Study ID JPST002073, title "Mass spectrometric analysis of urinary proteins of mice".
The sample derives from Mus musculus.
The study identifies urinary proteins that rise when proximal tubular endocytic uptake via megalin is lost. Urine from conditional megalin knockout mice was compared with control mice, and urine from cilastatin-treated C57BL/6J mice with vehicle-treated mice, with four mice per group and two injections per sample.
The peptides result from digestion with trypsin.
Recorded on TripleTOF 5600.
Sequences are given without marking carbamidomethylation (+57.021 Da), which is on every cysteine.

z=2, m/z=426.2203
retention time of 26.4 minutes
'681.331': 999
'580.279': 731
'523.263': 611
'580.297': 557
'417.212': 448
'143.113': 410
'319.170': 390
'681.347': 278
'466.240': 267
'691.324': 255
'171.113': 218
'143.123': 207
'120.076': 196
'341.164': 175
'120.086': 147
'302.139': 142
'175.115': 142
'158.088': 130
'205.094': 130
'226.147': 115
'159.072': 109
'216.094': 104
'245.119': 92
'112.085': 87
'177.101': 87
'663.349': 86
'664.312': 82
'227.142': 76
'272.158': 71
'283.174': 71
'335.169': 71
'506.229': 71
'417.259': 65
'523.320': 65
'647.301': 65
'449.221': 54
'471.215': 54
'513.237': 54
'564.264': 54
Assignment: GLTGGFGSR
Match probability: 0.99
Monoisotopic mass: 850.4297 Da; Share of listed intensity explained: 55%; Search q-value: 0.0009; Neutral mass: 850.426 Da; Residues whose order the peaks leave open: G1-L2, G7-R9
Peak annotations: 171.11 (b2); 245.12 (y2-NH3); 272.16 (b3); 302.14 (y3-NH3); 319.17 (y3); 341.16 (y7^2); 417.21 (parent-H2O^2); 449.22 (y4-NH3); 466.24 (y4); 506.23 (y5-NH3); 523.26 (y5); 580.28 (y6); 664.31 (y7-NH3); 681.33 (y7)